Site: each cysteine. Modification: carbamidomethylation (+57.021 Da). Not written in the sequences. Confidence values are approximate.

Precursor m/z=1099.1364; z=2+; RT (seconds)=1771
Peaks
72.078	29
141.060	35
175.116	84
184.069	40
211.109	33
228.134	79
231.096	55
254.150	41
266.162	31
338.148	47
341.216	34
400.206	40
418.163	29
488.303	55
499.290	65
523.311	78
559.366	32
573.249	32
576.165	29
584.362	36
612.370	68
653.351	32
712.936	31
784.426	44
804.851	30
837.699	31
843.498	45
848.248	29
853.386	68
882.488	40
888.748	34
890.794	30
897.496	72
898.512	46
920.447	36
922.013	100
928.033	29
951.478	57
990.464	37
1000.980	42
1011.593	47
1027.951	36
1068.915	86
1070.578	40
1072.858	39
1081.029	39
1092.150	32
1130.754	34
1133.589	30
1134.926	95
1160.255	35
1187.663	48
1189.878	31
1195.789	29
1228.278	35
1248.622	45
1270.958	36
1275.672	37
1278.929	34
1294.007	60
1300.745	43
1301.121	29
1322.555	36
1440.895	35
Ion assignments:
m/z 72.078: imm V
m/z 175.116: y1
m/z 211.109: b2-NH3
m/z 228.134: b2
m/z 499.290: b5
m/z 559.366: y5
m/z 612.370: b6
m/z 784.426: b8
m/z 843.498: y8
m/z 897.496: b9
m/z 1187.663: y12
m/z 1300.745: y13
Ranking:
1. VQVTAIGDILGSSINGLASLIR 90%
Modified residues: none | Elemental formula: C96H169N27O31 | Monoisotopic mass: 2196.2478 Da | Error: +4.8 ppm | Explained intensity: 23% | Observed mass: 2196.258 Da | Order not shown by the fragments: V1-Q2, V3-A5, G7-D8, G11-I14, N15-L17, A18-I21

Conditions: The sample was obtained from Sus scrofa domesticus. Conditions of this sample: strain: Large White x Landrace crossbred sows; time: day 6 after onset of estrus or insemination; method: Agilent 6550 Q-TOF, reversed-phase C18, positive ESI, auto MS/MS. The peptides come from proteins digested with trypsin. The peptide ions were fragmented by CID.